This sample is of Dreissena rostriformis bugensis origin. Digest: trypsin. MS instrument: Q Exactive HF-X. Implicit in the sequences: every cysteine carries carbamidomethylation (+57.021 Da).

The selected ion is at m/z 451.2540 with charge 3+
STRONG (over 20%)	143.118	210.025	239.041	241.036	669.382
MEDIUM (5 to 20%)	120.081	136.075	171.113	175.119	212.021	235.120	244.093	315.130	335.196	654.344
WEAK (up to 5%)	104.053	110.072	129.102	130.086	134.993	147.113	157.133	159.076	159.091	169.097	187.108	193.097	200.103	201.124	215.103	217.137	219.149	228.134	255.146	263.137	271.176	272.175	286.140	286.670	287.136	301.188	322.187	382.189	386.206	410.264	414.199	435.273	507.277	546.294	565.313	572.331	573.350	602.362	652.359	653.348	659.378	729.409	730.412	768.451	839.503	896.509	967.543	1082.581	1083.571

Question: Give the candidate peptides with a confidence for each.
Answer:
- AVVDAGAVPHFLR	0.99

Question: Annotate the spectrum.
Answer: 669.382 = y5, 143.118 = a2, 171.113 = b2, 120.081 = imm(F), 315.130 = internal-DAGA, 244.093 = internal-DAG, 175.119 = y1, 335.196 = y5^2, 200.103 = internal-AGA, 286.670 = y4^2, 896.509 = y8, 768.451 = y6, 967.543 = y9, 435.273 = y3, 572.331 = y4, 271.176 = y2-NH3, 1082.581 = y10, 652.359 = y5-NH3, 110.072 = imm(H), 228.134 = internal-GAV, 286.140 = internal-VDA, 382.189 = internal-PHF

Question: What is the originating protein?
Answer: Importin subunit alpha (DPMN_134767, A0A9D4FXX3, Dreissena polymorpha), residues 153 to 165.

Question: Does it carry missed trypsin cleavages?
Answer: Missed cleavages: none.

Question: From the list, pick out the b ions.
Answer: b2.